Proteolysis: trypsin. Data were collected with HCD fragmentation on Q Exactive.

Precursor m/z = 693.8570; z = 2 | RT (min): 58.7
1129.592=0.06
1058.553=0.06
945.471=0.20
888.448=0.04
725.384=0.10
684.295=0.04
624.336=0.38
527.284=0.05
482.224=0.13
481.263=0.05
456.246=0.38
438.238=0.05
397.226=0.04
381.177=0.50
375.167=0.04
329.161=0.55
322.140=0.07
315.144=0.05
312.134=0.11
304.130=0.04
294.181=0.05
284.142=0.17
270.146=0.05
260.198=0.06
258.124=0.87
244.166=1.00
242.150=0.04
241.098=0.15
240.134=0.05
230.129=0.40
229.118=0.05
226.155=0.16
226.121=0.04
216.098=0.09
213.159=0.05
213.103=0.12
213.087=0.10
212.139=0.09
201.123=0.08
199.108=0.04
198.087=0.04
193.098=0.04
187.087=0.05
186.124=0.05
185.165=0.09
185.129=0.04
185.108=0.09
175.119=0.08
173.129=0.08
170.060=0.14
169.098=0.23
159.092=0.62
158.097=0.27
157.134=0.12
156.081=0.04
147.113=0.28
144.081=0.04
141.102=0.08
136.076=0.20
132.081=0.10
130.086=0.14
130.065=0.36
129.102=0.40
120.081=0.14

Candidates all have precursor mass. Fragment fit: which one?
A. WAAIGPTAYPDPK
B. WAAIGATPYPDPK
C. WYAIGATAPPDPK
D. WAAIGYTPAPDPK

WAAIGYTPAPDPK, choice D. How many b and y ions does each candidate match? 9 for A, 9 for B, 5 for C and 12 for D.

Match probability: 0.99
Explained peaks:
147.113,y1
244.166,y2
456.246,y4
527.284,y5
624.336,y6
725.384,y7
888.448,y8
945.471,y9
1058.553,y10
1129.592,y11
258.124,b2
329.161,b3
129.102,y1-H2O
130.086,y1-NH3
226.155,y2-H2O
438.238,y4-H2O
230.129,a2
141.102,int PA-CO
157.134,int AI-CO
169.098,int PA
185.129,int AI
199.108,int TP
213.087,int PD
242.150,int AIG
270.146,int TPA
304.130,int GYT-H2O
322.140,int GYT
381.177,int PAPD
136.076,Y immonium
159.092,W immonium